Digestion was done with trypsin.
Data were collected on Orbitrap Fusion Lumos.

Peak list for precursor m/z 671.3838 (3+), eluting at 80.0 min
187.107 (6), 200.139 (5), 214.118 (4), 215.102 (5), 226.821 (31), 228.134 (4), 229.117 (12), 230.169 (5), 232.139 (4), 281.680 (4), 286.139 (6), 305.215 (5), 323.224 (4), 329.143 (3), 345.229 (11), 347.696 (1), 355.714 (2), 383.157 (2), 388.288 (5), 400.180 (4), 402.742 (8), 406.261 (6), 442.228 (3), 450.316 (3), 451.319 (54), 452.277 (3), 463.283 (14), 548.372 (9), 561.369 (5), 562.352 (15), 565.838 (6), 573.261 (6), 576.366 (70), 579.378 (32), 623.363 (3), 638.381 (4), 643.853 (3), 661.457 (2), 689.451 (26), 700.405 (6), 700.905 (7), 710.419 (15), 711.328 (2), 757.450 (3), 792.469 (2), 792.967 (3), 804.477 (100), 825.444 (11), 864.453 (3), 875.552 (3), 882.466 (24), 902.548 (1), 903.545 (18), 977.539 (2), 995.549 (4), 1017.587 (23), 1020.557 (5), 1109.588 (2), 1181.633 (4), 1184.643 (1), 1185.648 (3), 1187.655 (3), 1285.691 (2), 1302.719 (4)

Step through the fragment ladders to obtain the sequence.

Precursor: m/z 671.3838; charge: 3+; neutral mass: 2011.130 Da.

The y series goes from the C-terminus, and its starting value is water plus a proton (19.018):
y1 451.319: +432.301 = K(+304.21)
y2 579.378: +128.059 = Q
y3 710.419: +131.041 = M
y4 825.444: +115.025 = D
y5 882.466: +57.022 = G
y6 995.549: +113.083 = L/I
y7 1109.588: +114.039 = N
Difference between MH+ and the last y ion: 902.55 = residues left unassigned

b ions: N-terminus first, starting mass one proton (1.007):
b1 406.261: +405.254 = T with the terminal +304.21
b2 463.283: +57.022 = G
b3 576.366: +113.083 = L/I
b4 689.451: +113.085 = L/I
b5 804.477: +115.026 = D
b6 903.545: +99.068 = V
b7 1017.587: +114.042 = N
b 1302.719: +285.132 = maybe E + R, or V + W; order not shown
From the last b ion to the whole peptide (MH+ - H2O): 691.41 = residues left unassigned

Sequence matched: [TMTpro]-TGLIDVNLGDMQK[TMTpro] (theoretical mass 2011.127 Da). The steps do not tell L from I, so the letters chosen there are not shown by the ladders.

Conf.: confident, 99%
Peak identities:
187.107 internal DV-CO
200.139 internal NL-CO
214.118 internal VN
215.102 internal DV
228.134 internal NL
229.117 internal ID
281.680 y2-NH3++
286.139 internal LGD
305.215 tag ion
329.143 internal DVN
355.714 y3++
400.180 internal NLGD
406.261 b1
442.228 internal IDVN
451.319 y1
463.283 b2
548.372 a3
561.369 y2-H2O
562.352 y2-NH3
576.366 b3
579.378 y2
661.457 a4
689.451 b4
710.419 y3
804.477 b5
825.444 y4
864.453 y5-H2O
875.552 a6
882.466 y5
903.545 b6
977.539 y6-H2O
995.549 y6
1017.587 b7
1109.588 y7
1285.691 b10-NH3
1302.719 b10